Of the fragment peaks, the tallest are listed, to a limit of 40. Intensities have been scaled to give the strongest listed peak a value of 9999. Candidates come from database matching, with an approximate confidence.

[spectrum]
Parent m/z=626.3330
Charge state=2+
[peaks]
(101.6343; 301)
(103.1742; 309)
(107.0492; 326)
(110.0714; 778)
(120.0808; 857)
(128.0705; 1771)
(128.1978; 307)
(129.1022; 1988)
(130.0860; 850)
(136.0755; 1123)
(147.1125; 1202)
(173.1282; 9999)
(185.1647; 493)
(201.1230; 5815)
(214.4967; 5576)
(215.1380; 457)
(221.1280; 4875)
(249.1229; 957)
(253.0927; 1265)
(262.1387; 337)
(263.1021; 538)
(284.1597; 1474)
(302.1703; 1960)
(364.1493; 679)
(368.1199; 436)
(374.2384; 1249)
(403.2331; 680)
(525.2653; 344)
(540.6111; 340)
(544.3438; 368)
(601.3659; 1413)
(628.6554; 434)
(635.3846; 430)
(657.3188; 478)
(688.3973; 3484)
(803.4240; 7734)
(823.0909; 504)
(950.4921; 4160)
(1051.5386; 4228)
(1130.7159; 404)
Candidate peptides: {"SLTFDSGGLNIK": "99%"}
Calculated mass: 1250.6507 Da | Mass error: +0.6 ppm | Intensity explained: 77% | Bonds covered: 8 of 11 | Species: Synechocystis sp. | Measured neutral mass: 1250.651 Da
Peak labels:
  120.0808 Imm-F
  129.1022 y1-18
  130.0860 y1-17
  147.1125 y1
  173.1282 a2
  201.1230 b2
  215.1380 internal LT
  221.1280 internal TF-28
  249.1229 internal TF
  263.1021 internal FD
  284.1597 b3-18
  302.1703 b3
  364.1493 internal TFD
  374.2384 y3
  544.3438 y5
  601.3659 y6
  688.3973 y7
  803.4240 y8
  950.4921 y9
  1051.5386 y10

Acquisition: In terms of species, the sample is from Synechocystis sp. PCC 6803. The sample: strain: PCC 6803 wild type; material: cells; genotype: wild type carrying rhamnose-inducible FLAG-tagged protein plasmid; medium: CD medium, high-density cultivation; time: 24 h after rhamnose induction; extract: anti-FLAG co-immunoprecipitation eluate. Digested with trypsin. Spectrometer: Q Exactive HF. Fragments with a clear isotope pattern were recalculated as singly charged ions.